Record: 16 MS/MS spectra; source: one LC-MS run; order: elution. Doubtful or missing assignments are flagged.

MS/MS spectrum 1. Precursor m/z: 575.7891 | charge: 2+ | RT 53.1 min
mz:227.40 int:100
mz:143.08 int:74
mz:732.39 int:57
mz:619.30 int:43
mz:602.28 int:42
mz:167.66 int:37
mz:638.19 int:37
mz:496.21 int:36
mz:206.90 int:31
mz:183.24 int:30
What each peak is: {"619.30": "y5", "732.39": "y6", "143.08": "b2", "602.28": "y5-NH3"}
Best candidate: AAEFIQENTK (confidence 90%)
Backbone bonds with an ion: 3 of 9; Protein's organism: Streptococcus pneumoniae; Measured neutral mass: 1149.564 Da

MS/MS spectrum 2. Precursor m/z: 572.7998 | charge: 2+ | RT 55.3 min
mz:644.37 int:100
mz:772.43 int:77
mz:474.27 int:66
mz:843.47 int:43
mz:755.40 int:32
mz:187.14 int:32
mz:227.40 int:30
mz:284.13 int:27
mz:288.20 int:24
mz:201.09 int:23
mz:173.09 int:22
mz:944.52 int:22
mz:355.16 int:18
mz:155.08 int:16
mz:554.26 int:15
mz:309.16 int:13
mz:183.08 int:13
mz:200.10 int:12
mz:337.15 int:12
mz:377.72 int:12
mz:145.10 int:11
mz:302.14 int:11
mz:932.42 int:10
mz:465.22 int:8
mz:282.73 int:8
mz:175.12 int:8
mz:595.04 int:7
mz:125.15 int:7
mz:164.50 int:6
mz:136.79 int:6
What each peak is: {"175.12": "y1", "288.20": "y2", "474.27": "y4", "644.37": "y6", "772.43": "y7", "843.47": "y8", "944.52": "y9", "201.09": "b2", "302.14": "b3", "755.40": "y7-NH3", "377.72": "y7-H2O++", "183.08": "b2-H2O", "284.13": "b3-H2O", "355.16": "b4-H2O", "554.26": "b6-H2O", "173.09": "a2", "200.10": "int AQ"}
Best candidate: EATAQAVGELR (confidence 99%)
Backbone bonds with an ion: 7 of 10; Protein's organism: Streptococcus pneumoniae; Measured neutral mass: 1143.585 Da

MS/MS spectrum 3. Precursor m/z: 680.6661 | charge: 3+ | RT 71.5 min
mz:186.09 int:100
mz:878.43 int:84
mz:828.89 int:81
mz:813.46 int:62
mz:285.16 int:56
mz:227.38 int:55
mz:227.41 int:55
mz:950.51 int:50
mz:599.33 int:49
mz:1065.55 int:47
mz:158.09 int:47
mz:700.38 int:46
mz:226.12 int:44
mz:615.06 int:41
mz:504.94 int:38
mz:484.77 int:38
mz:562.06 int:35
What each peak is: {"599.33": "y6", "700.38": "y7", "813.46": "y8", "950.51": "y9", "828.89": "y16++", "878.43": "y17++", "186.09": "b2", "285.16": "b3", "158.09": "a2"}
Best candidate: NAVVGANEDGYHLTGVNPGR (confidence 90%)
Backbone bonds with an ion: 7 of 19; Protein's organism: Streptococcus pneumoniae; Measured neutral mass: 2038.976 Da

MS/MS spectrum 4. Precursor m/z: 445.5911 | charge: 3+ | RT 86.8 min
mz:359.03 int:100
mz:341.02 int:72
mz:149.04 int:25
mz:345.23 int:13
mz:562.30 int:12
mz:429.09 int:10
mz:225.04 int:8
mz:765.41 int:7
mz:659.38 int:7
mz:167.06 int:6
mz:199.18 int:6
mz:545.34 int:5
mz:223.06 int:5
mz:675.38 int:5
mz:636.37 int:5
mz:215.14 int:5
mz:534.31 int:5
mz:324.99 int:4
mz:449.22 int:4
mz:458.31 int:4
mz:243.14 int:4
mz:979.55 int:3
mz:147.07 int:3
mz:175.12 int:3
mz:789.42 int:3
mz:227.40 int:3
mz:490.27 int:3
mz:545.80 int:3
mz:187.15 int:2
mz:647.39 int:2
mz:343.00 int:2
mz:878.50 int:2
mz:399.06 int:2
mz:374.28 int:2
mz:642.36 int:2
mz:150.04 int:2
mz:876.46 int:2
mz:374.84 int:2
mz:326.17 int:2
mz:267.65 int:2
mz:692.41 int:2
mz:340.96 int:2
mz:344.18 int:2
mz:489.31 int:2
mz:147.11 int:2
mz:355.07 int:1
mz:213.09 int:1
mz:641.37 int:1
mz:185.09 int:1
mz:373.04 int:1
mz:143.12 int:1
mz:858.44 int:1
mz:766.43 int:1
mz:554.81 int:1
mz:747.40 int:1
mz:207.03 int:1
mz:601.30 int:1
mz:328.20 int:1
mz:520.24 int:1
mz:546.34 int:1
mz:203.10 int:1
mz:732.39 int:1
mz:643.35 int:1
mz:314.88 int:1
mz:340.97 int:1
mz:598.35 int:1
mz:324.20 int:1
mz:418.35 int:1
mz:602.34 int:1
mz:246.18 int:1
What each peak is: {"147.11": "y1", "246.18": "y2", "374.28": "y3", "489.31": "y4", "636.37": "y5", "765.41": "y6", "878.50": "y7", "979.55": "y8", "490.27": "y8++", "554.81": "y9++", "747.40": "y6-H2O", "545.80": "y9-H2O++", "602.34": "y10-H2O++", "199.18": "a2"}
Best candidate: ILETLEFDKVK (confidence 90%)
Backbone bonds with an ion: 9 of 10; Protein's organism: Streptococcus pneumoniae; Measured neutral mass: 1333.751 Da
Likely co-fragmented peptide: YRELINSLGLR/3 at m/z 445.26, with y1 175.12, y3 345.23, b3 449.22, y4 458.31, y5 545.34, b4 562.30, y6 659.38, b5 675.38, b6 789.42, b7 876.46

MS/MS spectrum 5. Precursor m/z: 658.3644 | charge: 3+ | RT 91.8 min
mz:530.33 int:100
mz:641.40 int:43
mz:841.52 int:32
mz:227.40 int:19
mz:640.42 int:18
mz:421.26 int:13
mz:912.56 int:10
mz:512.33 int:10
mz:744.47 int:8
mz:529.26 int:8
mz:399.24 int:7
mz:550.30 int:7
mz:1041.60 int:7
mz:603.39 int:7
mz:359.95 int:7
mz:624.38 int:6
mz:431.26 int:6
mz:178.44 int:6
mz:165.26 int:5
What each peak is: {"431.26": "y4", "744.47": "y7", "841.52": "y8", "912.56": "y9", "1041.60": "y10", "421.26": "b4", "640.42": "y6-NH3"}
Best candidate: GLIHQPNATEAPSLINGIK (confidence 90%)
Backbone bonds with an ion: 6 of 18; Protein's organism: Streptococcus pneumoniae; Measured neutral mass: 1972.071 Da

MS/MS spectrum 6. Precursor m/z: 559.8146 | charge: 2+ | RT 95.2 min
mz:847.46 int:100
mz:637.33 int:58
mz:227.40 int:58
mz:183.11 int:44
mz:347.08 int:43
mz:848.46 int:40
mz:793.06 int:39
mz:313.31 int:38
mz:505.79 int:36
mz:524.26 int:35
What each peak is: {"524.26": "y4", "637.33": "y5", "847.46": "y7", "183.11": "b2-H2O"}
Best candidate: VTAPIISFDR (confidence 90%)
Backbone bonds with an ion: 3 of 9; Protein's organism: Streptococcus pneumoniae; Measured neutral mass: 1117.615 Da

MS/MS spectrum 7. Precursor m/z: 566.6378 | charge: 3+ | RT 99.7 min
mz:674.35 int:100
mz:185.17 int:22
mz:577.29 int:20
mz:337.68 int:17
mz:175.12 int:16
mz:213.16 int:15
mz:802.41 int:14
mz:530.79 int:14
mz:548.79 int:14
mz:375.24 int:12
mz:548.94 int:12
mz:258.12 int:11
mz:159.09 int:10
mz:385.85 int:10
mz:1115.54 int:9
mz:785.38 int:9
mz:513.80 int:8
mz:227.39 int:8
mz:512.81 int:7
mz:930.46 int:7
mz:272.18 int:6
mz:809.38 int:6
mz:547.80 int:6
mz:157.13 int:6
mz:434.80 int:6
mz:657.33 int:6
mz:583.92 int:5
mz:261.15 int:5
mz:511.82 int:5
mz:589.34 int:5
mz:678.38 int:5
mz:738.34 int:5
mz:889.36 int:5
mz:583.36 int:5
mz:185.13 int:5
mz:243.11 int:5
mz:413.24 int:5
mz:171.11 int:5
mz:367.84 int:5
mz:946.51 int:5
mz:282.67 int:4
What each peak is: {"175.12": "y1", "375.24": "y3", "577.29": "y5", "674.35": "y6", "337.68": "y6++", "802.41": "y7", "930.46": "y9", "1115.54": "y11", "213.16": "b2", "583.36": "b5", "657.33": "y6-NH3", "785.38": "y7-NH3", "185.17": "a2", "157.13": "int LA-CO", "185.13": "int LA", "243.11": "int ANG", "258.12": "int AW", "159.09": "imm W"}
Best candidate: VLAWLANGAQPSDTVR (confidence 99%)
Backbone bonds with an ion: 8 of 15; Protein's organism: Streptococcus pneumoniae; Measured neutral mass: 1696.892 Da

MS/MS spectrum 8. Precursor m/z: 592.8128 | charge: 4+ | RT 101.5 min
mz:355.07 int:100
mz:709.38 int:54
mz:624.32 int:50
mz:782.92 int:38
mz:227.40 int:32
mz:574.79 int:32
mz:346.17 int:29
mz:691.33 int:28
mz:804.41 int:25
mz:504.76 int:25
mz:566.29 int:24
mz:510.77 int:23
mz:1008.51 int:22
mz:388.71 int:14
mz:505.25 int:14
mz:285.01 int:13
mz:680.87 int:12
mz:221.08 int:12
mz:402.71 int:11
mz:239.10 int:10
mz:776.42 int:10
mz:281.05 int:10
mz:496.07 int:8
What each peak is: {"510.77": "y9++", "574.79": "y10++", "624.32": "y11++", "680.87": "y12++", "709.38": "y13++", "782.92": "y14++", "691.33": "b6", "346.17": "b6++", "804.41": "b7", "402.71": "b7++", "1008.51": "b9", "504.76": "b9++", "566.29": "y10-NH3++", "776.42": "a7"}
Best candidate: RPHDQGLFGIVQGAGFEDLRR (confidence 90%)
Backbone bonds with an ion: 7 of 20; Protein's organism: Streptococcus pneumoniae; Measured neutral mass: 2367.222 Da

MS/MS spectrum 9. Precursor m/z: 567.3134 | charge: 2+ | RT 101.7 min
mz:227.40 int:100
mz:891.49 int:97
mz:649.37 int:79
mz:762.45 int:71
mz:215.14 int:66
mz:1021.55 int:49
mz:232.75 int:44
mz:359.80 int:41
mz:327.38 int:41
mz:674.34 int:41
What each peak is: {"649.37": "y5", "762.45": "y6", "891.49": "y7", "215.14": "a2"}
Best candidate: IEELVEFVR (confidence 90%)
Backbone bonds with an ion: 3 of 8; Protein's organism: Streptococcus pneumoniae; Measured neutral mass: 1132.612 Da

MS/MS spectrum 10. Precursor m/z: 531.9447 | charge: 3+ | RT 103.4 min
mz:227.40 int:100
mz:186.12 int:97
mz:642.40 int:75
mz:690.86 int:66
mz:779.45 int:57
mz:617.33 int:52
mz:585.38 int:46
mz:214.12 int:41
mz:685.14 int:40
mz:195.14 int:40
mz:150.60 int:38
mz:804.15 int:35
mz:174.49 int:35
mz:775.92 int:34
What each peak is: {"585.38": "y5", "642.40": "y6", "779.45": "y7", "617.33": "y11++", "690.86": "y12++", "214.12": "b2", "186.12": "a2"}
Best candidate: NVFGSYFHGPILSR (confidence 90%)
Backbone bonds with an ion: 5 of 13; Protein's organism: Streptococcus pneumoniae; Measured neutral mass: 1592.812 Da

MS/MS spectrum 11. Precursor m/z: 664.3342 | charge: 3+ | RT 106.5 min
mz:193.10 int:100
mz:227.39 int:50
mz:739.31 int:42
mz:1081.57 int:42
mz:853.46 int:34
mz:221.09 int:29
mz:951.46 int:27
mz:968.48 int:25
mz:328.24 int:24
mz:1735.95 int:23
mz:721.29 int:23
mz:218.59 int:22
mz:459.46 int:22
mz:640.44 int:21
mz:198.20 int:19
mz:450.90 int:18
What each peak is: {"853.46": "y8", "968.48": "y9", "1081.57": "y10", "221.09": "b2", "951.46": "y9-NH3", "193.10": "a2"}
Best candidate: GYDSAGIFVLDGADNHLVK (confidence 60%); or anything else (confidence 40%)
Measured neutral mass: 1989.981 Da

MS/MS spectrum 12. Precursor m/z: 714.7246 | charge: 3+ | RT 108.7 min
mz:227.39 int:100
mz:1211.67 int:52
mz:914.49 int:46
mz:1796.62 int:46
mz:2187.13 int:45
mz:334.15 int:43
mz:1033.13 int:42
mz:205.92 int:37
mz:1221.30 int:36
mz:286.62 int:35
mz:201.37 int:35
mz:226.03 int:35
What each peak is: {"914.49": "y8", "1211.67": "y11", "334.15": "b2"}
Best candidate: FWVLGAEKPSIPLQAQTEK (confidence 60%); or anything else (confidence 40%)
Measured neutral mass: 2141.152 Da

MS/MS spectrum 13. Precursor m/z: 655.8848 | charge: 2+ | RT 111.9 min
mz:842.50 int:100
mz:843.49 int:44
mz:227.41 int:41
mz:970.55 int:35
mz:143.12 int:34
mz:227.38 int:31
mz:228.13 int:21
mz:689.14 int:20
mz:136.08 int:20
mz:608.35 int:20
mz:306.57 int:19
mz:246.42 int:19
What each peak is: {"842.50": "y7", "970.55": "y8", "228.13": "b3", "143.12": "a2"}
Best candidate: GLGIQPNMLVIR (confidence 90%)
Backbone bonds with an ion: 3 of 11; Protein's organism: Streptococcus pneumoniae; Measured neutral mass: 1309.755 Da

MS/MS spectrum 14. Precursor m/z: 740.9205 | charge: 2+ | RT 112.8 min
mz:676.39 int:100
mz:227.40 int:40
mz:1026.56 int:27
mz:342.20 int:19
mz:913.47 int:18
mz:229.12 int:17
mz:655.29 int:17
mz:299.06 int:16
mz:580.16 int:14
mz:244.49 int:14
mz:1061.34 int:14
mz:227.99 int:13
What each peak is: {"913.47": "y8", "1026.56": "y9", "229.12": "b2", "342.20": "b3"}
Best candidate: DILIISTPQDLPR (confidence 90%)
Backbone bonds with an ion: 4 of 12; Protein's organism: Streptococcus pneumoniae; Measured neutral mass: 1479.826 Da

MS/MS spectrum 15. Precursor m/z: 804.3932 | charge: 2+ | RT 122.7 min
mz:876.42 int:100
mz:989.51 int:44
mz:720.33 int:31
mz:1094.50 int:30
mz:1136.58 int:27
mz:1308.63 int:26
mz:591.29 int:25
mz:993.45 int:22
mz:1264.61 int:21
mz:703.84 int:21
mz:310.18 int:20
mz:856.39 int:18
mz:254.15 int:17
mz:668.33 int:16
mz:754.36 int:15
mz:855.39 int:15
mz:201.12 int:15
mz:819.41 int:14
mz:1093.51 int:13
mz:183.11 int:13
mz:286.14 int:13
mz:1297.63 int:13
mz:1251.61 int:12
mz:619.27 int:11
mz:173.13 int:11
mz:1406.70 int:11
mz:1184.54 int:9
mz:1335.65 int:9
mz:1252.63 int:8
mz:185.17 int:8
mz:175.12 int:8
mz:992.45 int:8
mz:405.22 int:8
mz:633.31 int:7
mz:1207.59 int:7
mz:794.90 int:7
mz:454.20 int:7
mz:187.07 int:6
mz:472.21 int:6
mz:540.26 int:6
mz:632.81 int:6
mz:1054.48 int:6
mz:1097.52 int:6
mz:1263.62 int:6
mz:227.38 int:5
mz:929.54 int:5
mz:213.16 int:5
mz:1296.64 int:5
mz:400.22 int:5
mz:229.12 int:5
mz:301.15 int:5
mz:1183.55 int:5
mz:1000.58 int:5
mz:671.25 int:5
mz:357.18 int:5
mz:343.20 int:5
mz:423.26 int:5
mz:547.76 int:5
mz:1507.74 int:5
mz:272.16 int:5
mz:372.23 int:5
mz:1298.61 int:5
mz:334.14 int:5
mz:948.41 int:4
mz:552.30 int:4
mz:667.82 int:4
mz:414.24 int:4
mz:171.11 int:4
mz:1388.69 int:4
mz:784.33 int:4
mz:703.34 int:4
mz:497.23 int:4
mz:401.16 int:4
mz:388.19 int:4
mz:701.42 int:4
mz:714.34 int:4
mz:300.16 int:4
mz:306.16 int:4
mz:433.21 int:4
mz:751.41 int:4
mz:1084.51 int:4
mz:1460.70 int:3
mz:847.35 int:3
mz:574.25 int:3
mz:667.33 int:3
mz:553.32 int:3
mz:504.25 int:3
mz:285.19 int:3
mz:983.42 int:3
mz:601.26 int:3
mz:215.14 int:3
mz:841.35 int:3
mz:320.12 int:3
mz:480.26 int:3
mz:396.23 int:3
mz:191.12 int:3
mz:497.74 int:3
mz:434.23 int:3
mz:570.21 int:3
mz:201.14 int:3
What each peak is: {"175.12": "y1", "306.16": "y2", "405.22": "y3", "591.29": "y5", "720.33": "y6", "819.41": "y7", "876.42": "y8", "989.51": "y9", "1136.58": "y10", "1251.61": "y11", "1308.63": "y12", "187.07": "b2", "300.16": "b3", "357.18": "b4", "472.21": "b5", "619.27": "b6", "454.20": "b5-H2O", "601.26": "b6-H2O", "714.34": "b7-H2O", "272.16": "a3", "286.14": "int DLG", "320.12": "int GDF"}
Best candidate: ADLGDFLGVEGEVMR (confidence 99%)
Backbone bonds with an ion: 12 of 14; Protein's organism: Streptococcus pneumoniae; Measured neutral mass: 1606.772 Da

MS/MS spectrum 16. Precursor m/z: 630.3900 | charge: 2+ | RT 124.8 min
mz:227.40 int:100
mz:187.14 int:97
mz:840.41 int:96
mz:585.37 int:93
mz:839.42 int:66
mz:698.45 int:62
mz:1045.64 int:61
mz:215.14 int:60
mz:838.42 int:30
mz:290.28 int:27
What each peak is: {"585.37": "y5", "698.45": "y6", "1045.64": "y9", "215.14": "b2", "187.14": "a2"}
Best candidate: TLAYLLPSLLR (confidence 90%)
Backbone bonds with an ion: 3 of 10; Protein's organism: Streptococcus pneumoniae; Measured neutral mass: 1258.765 Da

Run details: The sample under study is from Streptococcus pneumoniae D39. Experimental condition: strain: D39; material: cell lysate; medium: C+Y medium; time: exponential phase (OD600 0.2); extract: GFP-Trap pull-down. Digestion: trypsin. Note that the instrument was Orbitrap Exploris 480.